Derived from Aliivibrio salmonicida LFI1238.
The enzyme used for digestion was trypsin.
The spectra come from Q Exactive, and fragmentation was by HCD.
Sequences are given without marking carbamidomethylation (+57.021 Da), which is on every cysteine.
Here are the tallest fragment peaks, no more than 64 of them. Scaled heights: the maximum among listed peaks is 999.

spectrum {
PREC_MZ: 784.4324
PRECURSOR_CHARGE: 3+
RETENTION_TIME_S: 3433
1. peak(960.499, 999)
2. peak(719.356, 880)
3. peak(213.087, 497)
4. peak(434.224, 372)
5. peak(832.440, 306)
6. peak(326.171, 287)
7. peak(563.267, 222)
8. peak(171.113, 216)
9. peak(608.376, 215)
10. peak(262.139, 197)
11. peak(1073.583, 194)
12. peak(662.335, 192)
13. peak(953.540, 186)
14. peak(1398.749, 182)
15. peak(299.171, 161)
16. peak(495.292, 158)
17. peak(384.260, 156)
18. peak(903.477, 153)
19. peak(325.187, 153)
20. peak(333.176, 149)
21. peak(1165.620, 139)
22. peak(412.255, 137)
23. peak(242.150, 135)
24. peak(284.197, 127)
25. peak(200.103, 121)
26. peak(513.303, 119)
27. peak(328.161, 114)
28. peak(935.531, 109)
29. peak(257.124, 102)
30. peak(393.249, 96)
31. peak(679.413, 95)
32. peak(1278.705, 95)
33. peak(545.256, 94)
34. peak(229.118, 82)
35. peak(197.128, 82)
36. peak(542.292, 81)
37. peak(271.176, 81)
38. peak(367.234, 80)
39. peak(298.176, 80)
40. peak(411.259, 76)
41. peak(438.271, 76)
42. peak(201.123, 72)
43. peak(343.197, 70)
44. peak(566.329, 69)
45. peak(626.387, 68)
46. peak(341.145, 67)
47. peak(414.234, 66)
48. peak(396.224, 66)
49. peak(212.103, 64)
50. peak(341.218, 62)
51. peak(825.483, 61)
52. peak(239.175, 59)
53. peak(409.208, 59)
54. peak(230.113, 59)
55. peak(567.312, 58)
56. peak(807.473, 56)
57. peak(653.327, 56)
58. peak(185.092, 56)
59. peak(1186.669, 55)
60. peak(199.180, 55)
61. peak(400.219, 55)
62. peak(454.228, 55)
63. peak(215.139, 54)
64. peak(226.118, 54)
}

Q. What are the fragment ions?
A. 262.14 is y2 +DK | 333.18 is y3 +A | 434.22 is y4 +T | 563.27 is y5 +E | 662.34 is y6 +V | 719.36 is y7 +G | 832.44 is y8 +L | 903.48 is y9 +A | 960.50 is y10 +G | 1073.58 is y11 +I | 1186.67 is y12 +L | 1398.75 is y14 +PD | 171.11 is b2 +GI | 284.20 is b3 +L | 341.22 is b4 +G | 412.26 is b5 +A | 513.30 is b6 +T | 626.39 is b7 +I | 825.48 is b9 +AQ | 953.54 is b10 +Q | 1165.62 is b12 +PD | 1278.71 is b13 +L | 545.26 is y5-H2O | 495.29 is b6-H2O | 608.38 is b7-H2O | 679.41 is b8-H2O | 807.47 is b9-H2O | 935.53 is b10-H2O | 384.26 is a5 | 185.09 is int PD-CO | 197.13 is int TI-H2O | 200.10 is int AQ | 201.12 is int DL-CO | 212.10 is int GAT-H2O | 213.09 is int PD | 215.14 is int TI | 226.12 is int QP | 229.12 is int DL | 230.11 is int GAT | 242.15 is int LGA | 257.12 is int QQ | 299.17 is int GALG | 326.17 is int PDL | 328.16 is int AQQ | 341.15 is int QPD | 343.20 is int LGAT | 414.23 is int TIAQ | 454.23 is int QPDL | 567.31 is int PDLIGA

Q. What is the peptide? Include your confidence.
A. GILGATIAQQPDLIGALGVETADK
Est. probability: 99%

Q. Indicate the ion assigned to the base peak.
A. m/z 960.499 is identified as y10, representing the last 10 residues (GALGVETADK), charge 1+.

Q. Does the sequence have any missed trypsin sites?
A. None present.

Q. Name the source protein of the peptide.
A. Autoinducer 2-binding periplasmic protein LuxP (rbsB, B6EKG9), residues 249 to 272.

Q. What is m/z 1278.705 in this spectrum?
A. Assignment for m/z 1278.705: b13, i.e. the first 13 residues (GILGATIAQQPDL), charge 1+.